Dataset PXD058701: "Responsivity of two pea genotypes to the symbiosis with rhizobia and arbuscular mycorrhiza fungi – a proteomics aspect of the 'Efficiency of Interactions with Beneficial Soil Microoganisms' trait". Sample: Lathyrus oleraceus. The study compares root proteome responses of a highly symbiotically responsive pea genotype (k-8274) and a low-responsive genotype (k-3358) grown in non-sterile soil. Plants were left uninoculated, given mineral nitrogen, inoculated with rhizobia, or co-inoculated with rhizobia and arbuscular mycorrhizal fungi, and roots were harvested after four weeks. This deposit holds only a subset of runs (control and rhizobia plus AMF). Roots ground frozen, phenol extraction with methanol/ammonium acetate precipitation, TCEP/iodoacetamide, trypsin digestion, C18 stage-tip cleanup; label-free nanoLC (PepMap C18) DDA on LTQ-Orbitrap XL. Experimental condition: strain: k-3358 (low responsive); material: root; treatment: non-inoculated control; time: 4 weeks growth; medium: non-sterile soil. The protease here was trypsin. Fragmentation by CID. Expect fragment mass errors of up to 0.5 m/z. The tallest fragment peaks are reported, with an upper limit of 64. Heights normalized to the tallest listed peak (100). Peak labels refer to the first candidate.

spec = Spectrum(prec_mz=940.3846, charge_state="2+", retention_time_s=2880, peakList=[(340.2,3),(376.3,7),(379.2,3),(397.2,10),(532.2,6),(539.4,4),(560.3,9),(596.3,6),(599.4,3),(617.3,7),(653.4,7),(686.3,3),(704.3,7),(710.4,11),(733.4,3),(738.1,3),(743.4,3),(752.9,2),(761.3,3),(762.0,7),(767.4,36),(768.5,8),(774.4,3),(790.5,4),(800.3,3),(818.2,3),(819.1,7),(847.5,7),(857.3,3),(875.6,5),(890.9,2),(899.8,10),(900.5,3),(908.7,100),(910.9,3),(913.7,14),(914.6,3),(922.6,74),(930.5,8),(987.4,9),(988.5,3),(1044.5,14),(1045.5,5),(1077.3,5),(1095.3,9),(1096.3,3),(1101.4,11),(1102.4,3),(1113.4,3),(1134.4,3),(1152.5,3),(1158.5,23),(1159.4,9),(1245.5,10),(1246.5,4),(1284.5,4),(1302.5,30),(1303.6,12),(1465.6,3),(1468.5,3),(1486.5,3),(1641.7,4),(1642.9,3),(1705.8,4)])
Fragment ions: y4 at 376.3; y5 +Y at 539.4; y6 +G at 596.3; y7 +G at 653.4; y8 +G at 710.4; y9 +G at 767.4; y10 +Y at 930.5; y11 +G at 987.4; y12 +G at 1044.5; y13 +G at 1101.4; y14 +G at 1158.5; y15 +S at 1245.5; y16 +G at 1302.5; y17 +Y at 1465.6; y17^2+ at 733.4; y18^2+ +G at 762.0; y19^2+ +G at 790.5; y21^2+ +GG at 847.5; b14 at 1113.4; b17 +GGG at 1284.5; b22 at 1705.8; b5-H2O at 340.2; b6-H2O at 397.2; b7-H2O at 560.3; b8-H2O at 617.3; b9-H2O at 704.3; b10-H2O at 761.3; b11-H2O at 818.2; b14-H2O at 1095.3; b15-H2O at 1152.5; b19-H2O at 1486.5; y9 M+1 at 768.5; y11 M+1 at 988.5; y12 M+1 at 1045.5; b14-H2O M+1 at 1096.3; y13 M+1 at 1102.4; y14 M+1 at 1159.4; y15 M+1 at 1246.5; y16 M+1 at 1303.6
Candidates, best first:
1) EGGGGGYGSGGGGYGGGGYGGSR [99%]
Modifications: none; Calculated monoisotopic mass: 1878.7517 Da; Error: +1.6 ppm; Intensity explained: 54%; Bond coverage: 18 of 22; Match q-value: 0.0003; Protein: RRM domain-containing protein (KIW84_074274, A0A9D5A092); Position in protein: 120-142; Residues whose order the peaks leave open: E1-G2, G20-S22